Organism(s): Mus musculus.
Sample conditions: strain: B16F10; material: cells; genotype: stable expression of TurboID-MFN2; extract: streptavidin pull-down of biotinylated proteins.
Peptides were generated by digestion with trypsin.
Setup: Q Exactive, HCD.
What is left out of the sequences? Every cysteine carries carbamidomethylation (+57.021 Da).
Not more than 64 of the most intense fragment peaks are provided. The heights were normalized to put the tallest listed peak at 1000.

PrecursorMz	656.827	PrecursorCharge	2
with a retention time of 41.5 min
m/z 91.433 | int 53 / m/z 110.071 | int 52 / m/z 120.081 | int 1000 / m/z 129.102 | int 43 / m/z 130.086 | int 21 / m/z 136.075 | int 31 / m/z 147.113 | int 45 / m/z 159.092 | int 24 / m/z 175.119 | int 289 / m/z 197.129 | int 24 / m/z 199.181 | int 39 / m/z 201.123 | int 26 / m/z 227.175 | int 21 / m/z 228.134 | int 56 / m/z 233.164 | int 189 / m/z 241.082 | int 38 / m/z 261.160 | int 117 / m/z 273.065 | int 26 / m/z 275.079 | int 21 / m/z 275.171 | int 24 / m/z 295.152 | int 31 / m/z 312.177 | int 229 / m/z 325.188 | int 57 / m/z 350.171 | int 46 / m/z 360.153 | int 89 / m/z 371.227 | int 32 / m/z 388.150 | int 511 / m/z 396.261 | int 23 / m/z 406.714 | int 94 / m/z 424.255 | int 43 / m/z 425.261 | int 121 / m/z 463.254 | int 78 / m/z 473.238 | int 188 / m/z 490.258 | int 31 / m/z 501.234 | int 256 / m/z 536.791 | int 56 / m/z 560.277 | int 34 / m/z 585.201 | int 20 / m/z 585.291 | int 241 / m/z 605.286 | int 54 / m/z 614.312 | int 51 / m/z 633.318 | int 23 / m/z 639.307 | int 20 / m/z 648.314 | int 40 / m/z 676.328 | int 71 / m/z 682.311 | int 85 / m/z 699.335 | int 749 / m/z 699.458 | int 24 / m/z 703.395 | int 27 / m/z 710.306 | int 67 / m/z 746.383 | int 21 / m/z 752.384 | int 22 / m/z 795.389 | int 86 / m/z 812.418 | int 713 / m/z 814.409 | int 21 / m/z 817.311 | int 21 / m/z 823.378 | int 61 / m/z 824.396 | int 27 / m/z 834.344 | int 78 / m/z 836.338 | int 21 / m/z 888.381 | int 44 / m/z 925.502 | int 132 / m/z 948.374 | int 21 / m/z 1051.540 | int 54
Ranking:
- [-17.0265]-QEFLLNCLHR: 0.99
Calculated monoisotopic mass: 1311.6394 Da | Backbone bonds with an ion: 8 of 9 | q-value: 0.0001 | Protein match: RalA-binding protein 1 (Ralbp1, Q62172) | Protein positions: 405-414 | Species: Mus musculus | Neutral mass: 1311.639 Da | Stretches of unproven order: Q1-E2
Peak identities: 110.071 immonium H, 120.081 immonium F, 175.119 y_1, 199.181 internal LL-CO, 227.175 internal LL, 228.134 internal LN, 233.164 internal FL-CO, 241.082 b_2, 261.160 internal FL, 275.079 internal NC, 295.152 y_2-NH3, 312.177 y_2, 350.171 y_5++, 360.153 a_3, 388.150 b_3, 406.714 y_6++, 425.261 y_3, 463.254 y_7++, 473.238 a_4, 501.234 b_4, 536.791 y_8++, 585.291 y_4, 614.312 b_5, 648.314 p-NH3++, 682.311 y_5-NH3, 699.335 y_5, 795.389 y_6-NH3, 812.418 y_6, 925.502 y_7